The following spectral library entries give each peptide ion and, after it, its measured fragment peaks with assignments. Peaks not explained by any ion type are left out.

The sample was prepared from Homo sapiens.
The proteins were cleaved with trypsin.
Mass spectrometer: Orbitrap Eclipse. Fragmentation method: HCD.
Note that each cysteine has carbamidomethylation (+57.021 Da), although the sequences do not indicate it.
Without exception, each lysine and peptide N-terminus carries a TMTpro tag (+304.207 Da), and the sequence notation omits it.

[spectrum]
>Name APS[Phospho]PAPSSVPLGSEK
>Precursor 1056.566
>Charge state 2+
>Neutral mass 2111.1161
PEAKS
mz: 167.080 h: 5 id: int(PS-H2O)
mz: 185.091 h: 3 id: int(PS)
mz: 254.112 h: 6 id: int(PSS-H2O)
mz: 272.122 h: 3 id: int(PSS)
mz: 305.213 h: 16 id: whole tag
mz: 348.255 h: 23 id: a1
mz: 353.180 h: 10 id: int(PAPS)
mz: 371.191 h: 2 id: int(PSSV)
mz: 376.250 h: 80 id: b1
mz: 433.146 h: 4 id: int(PS[Phospho]PA)
mz: 451.319 h: 17 id: y1
mz: 542.324 h: 30 id: b3-H3PO4
mz: 580.361 h: 5 id: y2
mz: 652.871 h: 4 id: y10 2+
mz: 667.392 h: 7 id: y3
mz: 710.414 h: 12 id: b5-H3PO4
mz: 724.414 h: 19 id: y4
mz: 808.390 h: 4 id: b5
mz: 819.953 h: 2 id: y14-H3PO4 2+
mz: 837.498 h: 3 id: y5
mz: 916.539 h: 8 id: y6-H2O
mz: 934.550 h: 100 id: y6
mz: 1007.575 h: 11 id: prec-H3PO4 2+
mz: 1033.617 h: 6 id: y7
mz: 1080.597 h: 5 id: b9-H3PO4
mz: 1120.651 h: 5 id: y8
mz: 1160.568 h: 2 id: b9-H2O
mz: 1207.679 h: 3 id: y9
mz: 1286.722 h: 3 id: y10-H2O
mz: 1304.735 h: 28 id: y10
mz: 1375.768 h: 3 id: y11
mz: 1472.825 h: 7 id: y12
mz: 1638.897 h: 4 id: y14-H3PO4
Confidence: 99%